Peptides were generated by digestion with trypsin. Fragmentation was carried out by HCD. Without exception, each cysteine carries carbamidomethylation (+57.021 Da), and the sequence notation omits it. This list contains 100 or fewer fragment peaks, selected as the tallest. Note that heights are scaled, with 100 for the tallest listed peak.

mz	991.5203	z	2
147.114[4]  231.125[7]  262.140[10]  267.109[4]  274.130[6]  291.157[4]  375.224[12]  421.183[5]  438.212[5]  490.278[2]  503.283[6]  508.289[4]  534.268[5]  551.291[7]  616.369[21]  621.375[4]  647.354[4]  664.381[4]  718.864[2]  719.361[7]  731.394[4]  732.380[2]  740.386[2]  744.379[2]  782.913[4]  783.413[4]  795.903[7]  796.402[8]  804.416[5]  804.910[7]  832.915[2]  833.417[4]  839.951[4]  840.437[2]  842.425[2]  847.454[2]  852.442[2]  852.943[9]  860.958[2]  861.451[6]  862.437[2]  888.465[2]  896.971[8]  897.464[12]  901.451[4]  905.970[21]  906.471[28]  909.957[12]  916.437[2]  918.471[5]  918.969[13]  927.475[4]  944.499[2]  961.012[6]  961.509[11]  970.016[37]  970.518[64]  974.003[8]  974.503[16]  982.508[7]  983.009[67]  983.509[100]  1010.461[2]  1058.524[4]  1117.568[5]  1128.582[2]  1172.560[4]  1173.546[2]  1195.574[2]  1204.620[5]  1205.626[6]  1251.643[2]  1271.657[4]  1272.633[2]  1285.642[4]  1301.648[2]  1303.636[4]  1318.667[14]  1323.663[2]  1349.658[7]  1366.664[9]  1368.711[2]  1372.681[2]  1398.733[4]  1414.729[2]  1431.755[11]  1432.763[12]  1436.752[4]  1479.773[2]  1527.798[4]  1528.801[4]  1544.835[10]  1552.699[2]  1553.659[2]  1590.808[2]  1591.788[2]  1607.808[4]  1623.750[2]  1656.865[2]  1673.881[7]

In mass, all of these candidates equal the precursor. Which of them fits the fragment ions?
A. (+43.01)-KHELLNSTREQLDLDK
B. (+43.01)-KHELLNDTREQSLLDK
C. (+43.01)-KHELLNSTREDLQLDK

The answer is C. Matched b and y fragment ions: 19 for A, 16 for B and 23 for C.

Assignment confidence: very strong
Fragment annotation: 147.114: y1; 262.140: y2; 267.109: internal HE; 291.157: b2-H2O; 375.224: y3; 421.183: b3-NH3; 438.212: b3; 503.283: y4; 534.268: b4-NH3; 551.291: b4; 616.369: y5; 647.354: b5-NH3; 664.381: b5; 731.394: y6; 740.386: b12++; 795.903: b13-NH3++; 796.402: b13-NH3++ isotope; 804.416: b13++; 842.425: y7-H2O; 847.454: b7-H2O; 852.442: b14-NH3++; 860.958: b14++; 896.971: y15-H2O++; 897.464: y15-NH3++; 905.970: y15++; 906.471: y15++ isotope; 909.957: b15-NH3++; 918.471: b15++; 982.508: p-H2O++; 983.009: p-NH3++; 983.509: p-NH3++ isotope; 1204.620: y10; 1205.626: y10 isotope; 1251.643: b10; 1301.648: y11-NH3; 1318.667: y11; 1349.658: b11-NH3; 1366.664: b11; 1414.729: y12-NH3; 1431.755: y12; 1432.763: y12 isotope; 1479.773: b12; 1527.798: y13-NH3; 1528.801: y13-NH3 isotope; 1544.835: y13; 1590.808: b13-NH3; 1607.808: b13; 1656.865: y14-NH3; 1673.881: y14